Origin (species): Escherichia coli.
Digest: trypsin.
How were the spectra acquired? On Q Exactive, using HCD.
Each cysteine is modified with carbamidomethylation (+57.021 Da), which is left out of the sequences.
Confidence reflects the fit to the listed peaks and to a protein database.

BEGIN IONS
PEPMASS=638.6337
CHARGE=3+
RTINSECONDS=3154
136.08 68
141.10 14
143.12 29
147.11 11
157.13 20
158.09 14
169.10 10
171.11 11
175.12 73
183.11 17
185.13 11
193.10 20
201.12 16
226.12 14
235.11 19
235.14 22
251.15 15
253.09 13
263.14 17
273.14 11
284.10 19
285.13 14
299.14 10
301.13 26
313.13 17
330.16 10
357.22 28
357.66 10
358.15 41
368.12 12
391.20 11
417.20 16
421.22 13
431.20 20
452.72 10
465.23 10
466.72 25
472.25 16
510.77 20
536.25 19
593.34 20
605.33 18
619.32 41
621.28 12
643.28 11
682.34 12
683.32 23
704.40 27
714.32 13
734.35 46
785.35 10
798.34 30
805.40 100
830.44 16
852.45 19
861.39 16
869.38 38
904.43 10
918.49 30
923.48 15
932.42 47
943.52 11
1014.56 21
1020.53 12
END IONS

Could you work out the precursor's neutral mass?
Subtract 1.00728 from the m/z and multiply the result by 3: 1912.879 Da.

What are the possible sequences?
FKDHDFAAIADFDM[+15.9949]VR (confident)

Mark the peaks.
{"158.09": "y1-NH3", "175.12": "y1", "357.22": "y3-CH4SO", "368.12": "internal DHD", "391.20": "b3", "421.22": "y3", "431.20": "b7 2+", "466.72": "b8 2+", "472.25": "y4-CH4SO", "536.25": "y4", "619.32": "y5-CH4SO", "643.28": "b5", "683.32": "y5", "734.35": "y6-CH4SO", "798.34": "y6", "861.39": "b7", "869.38": "y7", "904.43": "a8", "932.42": "b8"}

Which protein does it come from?
Purine nucleoside phosphorylase DeoD-type (deoD, P0ABP9), residues 121 to 136.